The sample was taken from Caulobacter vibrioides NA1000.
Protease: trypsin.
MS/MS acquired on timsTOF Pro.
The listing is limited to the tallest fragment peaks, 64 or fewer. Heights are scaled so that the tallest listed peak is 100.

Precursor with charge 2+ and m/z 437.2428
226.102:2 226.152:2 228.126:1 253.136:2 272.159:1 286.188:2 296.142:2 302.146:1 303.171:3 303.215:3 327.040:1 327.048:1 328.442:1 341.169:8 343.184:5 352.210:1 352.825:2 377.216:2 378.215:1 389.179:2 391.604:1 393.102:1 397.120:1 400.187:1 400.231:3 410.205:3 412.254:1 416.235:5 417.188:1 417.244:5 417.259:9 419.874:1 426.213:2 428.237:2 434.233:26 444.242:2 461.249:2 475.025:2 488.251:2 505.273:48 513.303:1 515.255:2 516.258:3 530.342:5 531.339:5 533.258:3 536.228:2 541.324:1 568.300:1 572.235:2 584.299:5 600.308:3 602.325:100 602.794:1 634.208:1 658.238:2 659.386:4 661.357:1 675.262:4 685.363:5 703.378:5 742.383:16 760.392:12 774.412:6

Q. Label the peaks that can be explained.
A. y3 = 377.216, y4 = 434.233, y5 = 505.273, y5++ = 253.136, y6 = 602.325, y7 = 703.378, y8 = 760.392, b3 = 272.159, y5-NH3 = 488.251, y7-H2O = 685.363, y7-H2O++ = 343.184, y8-H2O = 742.383, prec-H2O++ = 428.237

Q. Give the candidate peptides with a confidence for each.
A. LGTPAGTTR 99%
Likely also present: NKYEDEINKR (3+), giving y2 = 303.215, y3 = 417.259, y4 = 530.342, y5 = 659.386, y6 = 774.412